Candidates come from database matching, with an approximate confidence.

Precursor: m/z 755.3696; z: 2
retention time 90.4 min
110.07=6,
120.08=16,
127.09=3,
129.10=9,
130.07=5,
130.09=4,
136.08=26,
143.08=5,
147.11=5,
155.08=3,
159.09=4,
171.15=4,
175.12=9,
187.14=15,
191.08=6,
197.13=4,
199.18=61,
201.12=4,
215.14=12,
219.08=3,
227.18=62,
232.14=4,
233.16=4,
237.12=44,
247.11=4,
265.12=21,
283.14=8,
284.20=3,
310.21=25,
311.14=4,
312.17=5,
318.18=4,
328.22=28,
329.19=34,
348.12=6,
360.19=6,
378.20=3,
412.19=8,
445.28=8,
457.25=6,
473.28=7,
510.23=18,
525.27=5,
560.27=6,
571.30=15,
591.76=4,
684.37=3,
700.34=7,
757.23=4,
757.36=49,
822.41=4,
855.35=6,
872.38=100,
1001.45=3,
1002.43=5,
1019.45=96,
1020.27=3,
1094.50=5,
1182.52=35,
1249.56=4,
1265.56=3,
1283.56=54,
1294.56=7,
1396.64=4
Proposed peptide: ILTYFN(+0.98)GENQPGR (very strong, 99%)
PTMs: deamidation on N6; Calculated monoisotopic mass: 1508.7260 Da; Cleavages seen: 12 of 12; Measured neutral mass: 1508.725 Da
Annotated peaks:
y1	175.12
y2	232.14
y3	329.19
y4	457.25
y5	571.30
y6	700.34
y7	757.36
y8	872.38
y9	1019.45
y9++	510.23
y10	1182.52
y10++	591.76
y11	1283.56
y12	1396.64
b2	227.18
b3	328.22
y3-NH3	312.17
y8-NH3	855.35
y9-H2O	1001.45
y9-NH3	1002.43
y11-H2O	1265.56
b3-H2O	310.21
b4-H2O	473.28
a2	199.18
internal-PG-CO	127.09
internal-PG	155.08
internal-LT-CO	187.14
internal-LT-H2O	197.13
internal-LT	215.14
internal-TY-CO	237.12
internal-TY-H2O	247.11
internal-TY	265.12
internal-YF-CO	283.14
internal-YF	311.14
internal-LTY-H2O	360.19
internal-LTY	378.20
internal-TYF	412.19
internal-LTYF	525.27
immonium F	120.08
immonium Y	136.08

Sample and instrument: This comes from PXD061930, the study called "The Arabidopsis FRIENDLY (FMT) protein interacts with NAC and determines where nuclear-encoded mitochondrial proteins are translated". Sample species: Arabidopsis thaliana. Conditions of this sample: material: seedlings; time: 8 days growth, 6 h biotin labelling; medium: liquid medium; extract: streptavidin-purified biotinylated proteins, on-bead trypsin digest. Digestion: trypsin. Source instrument: Q Exactive Plus.